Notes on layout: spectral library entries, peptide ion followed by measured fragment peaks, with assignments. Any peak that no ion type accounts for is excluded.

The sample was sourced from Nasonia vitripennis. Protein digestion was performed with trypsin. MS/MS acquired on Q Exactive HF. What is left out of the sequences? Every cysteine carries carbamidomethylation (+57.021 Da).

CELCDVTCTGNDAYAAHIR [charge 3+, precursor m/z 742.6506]
175.1190|26 "y1"
262.0853|66 "a2"
272.0697|6 "b2-H2O"
274.1209|8 "int(LC)"
276.0647|18 "int(CD)"
288.2031|26 "y2"
290.0801|100 "b2"
375.1349|12 "int(CDV)"
385.1569|5 "b3-H2O"
388.1445|9 "int(TGND)"
389.1482|27 "int(LCD)"
403.1642|45 "b3"
425.2603|27 "y3"
476.1803|9 "int(CDVT)"
496.2988|36 "y4"
544.2679|7 "y10++"
563.1929|7 "b4"
567.3355|73 "y5"
594.7879|7 "y11++"
595.2902|10 "y11++ 13C"
660.2068|8 "b5-H2O"
674.8072|12 "y12++"
678.2208|24 "b5"
725.3281|18 "y13++"
730.3993|70 "y6"
749.2962|8 "a6"
759.2820|7 "b6-H2O"
774.8641|10 "y14++"
777.2895|20 "b6"
801.4362|55 "y7"
903.8837|7 "y16-NH3++"
912.3911|11 "y16++"
912.8903|15 "y16++ 13C"
916.4639|33 "y8"
968.9300|8 "y17++"
1030.5103|22 "y9"
1070.4922|8 "y10-NH3"
1087.5273|57 "y10"
1171.5486|8 "y11-NH3"
1188.5742|40 "y11"
1348.6064|22 "y12"
1449.6469|19 "y13"
Confidence: near certain, 99%

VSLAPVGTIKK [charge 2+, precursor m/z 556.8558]
84.0813|27 "immonium K-NH3"
86.0968|100 "immonium L/I"
129.1021|45 "y1-H2O"
130.0864|15 "y1-NH3"
147.1125|21 "y1"
159.1123|9 "a2"
187.1075|14 "b2"
258.1439|5 "int(VGT)"
282.1804|24 "b3-H2O"
300.1908|11 "b3"
371.7436|14 "y7++"
407.2617|4 "y8++"
463.8027|4 "y9++"
546.3600|4 "y5"
742.4802|45 "y7"
813.5197|14 "y8"
Confidence: near certain, 99%

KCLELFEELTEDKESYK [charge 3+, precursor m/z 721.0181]
289.1295|11 "b2"
310.1744|52 "y2"
356.2150|10 "int(LEL)"
397.2040|21 "y3"
403.1634|40 "int(CLE)"
500.2271|26 "y8++"
516.2444|12 "b8-H2O++"
526.2464|13 "y4"
531.2534|12 "b4"
556.7747|18 "y9++"
644.3426|62 "b5"
654.3316|35 "y5"
715.3314|25 "prec-NH3+++"
751.3701|20 "y6-H2O"
759.3655|11 "y12++"
769.3565|34 "y6"
791.4106|54 "b6"
880.4099|36 "y14++"
892.4541|23 "a7"
898.4138|52 "y7"
920.4557|42 "b7"
936.9415|23 "y15++"
981.4546|11 "y8-H2O"
999.4613|100 "y8"
1016.9539|26 "y16++"
1049.4968|77 "b8"
1112.5413|39 "y9"
1162.5559|12 "b9"
1241.5662|25 "y10"
1370.6179|18 "y11"
1517.7013|12 "y12"
Confidence: near certain, 99%

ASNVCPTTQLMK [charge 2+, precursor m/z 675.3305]
101.0711|6 "immonium Q"
129.1019|31 "y1-H2O"
130.0860|11 "y1-NH3"
131.0811|4 "a2"
133.0425|13 "immonium C(cam)"
147.1123|23 "y1"
159.0759|10 "b2"
186.1230|19 "int(NV-CO)"
202.0816|18 "int(SN)"
214.1183|8 "int(NV)"
255.1078|11 "b3-H2O"
260.1057|4 "int(VC)"
273.1184|48 "b3"
278.1507|6 "y2"
343.1977|4 "int(TQL)"
344.1918|31 "a4"
354.1762|5 "b4-H2O"
372.1868|29 "b4"
374.1479|4 "int(NVC)"
391.2354|5 "y3"
428.2124|7 "int(PTTQ)"
489.7397|7 "y8++"
515.1884|5 "b5-NH3"
519.2945|5 "y4"
532.2167|6 "b5"
541.2971|10 "int(PTTQL)"
620.3406|8 "y5"
672.3375|5 "int(PTTQLM)"
721.3928|7 "y6"
800.4288|5 "y7-H2O"
818.4417|100 "y7"
960.4529|5 "y8-H2O"
961.4465|12 "y8-NH3"
978.4727|69 "y8"
1077.5406|14 "y9"
Confidence: near certain, 99%